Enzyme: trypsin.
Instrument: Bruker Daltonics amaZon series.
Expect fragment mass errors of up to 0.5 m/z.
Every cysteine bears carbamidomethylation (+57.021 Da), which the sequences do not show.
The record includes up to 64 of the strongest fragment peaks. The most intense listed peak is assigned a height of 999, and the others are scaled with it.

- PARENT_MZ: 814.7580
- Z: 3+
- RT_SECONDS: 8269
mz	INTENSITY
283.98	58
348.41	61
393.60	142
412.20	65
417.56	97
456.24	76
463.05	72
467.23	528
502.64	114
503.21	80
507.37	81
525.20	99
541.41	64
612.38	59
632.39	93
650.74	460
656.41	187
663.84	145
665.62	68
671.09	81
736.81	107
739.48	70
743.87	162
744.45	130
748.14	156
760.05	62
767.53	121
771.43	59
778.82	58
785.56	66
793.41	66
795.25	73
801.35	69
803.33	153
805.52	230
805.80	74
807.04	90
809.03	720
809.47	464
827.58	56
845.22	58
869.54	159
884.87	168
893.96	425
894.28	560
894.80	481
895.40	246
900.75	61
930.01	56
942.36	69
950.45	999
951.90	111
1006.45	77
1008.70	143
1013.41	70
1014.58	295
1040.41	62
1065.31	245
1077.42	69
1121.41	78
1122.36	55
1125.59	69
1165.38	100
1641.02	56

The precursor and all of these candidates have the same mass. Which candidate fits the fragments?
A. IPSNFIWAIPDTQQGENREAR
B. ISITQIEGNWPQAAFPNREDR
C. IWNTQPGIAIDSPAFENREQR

B fits best.

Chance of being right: 99%
Explained peaks:
393.60: y6^2 or b7^2
467.23: y7^2
502.64: y8^2
525.20: b5-H2O
650.74: y11^2
656.41: b6
743.87: y12^2
748.14: y19^3
767.53: b7-H2O
785.56: b7
801.35: y13^2
809.03: precursor-H2O^3
884.87: y15-H2O^2
894.28: y15^2
950.45: y16^2
1014.58: y17^2
1065.31: y18^2
1077.42: b19^2
1121.41: y19^2
1165.38: y20^2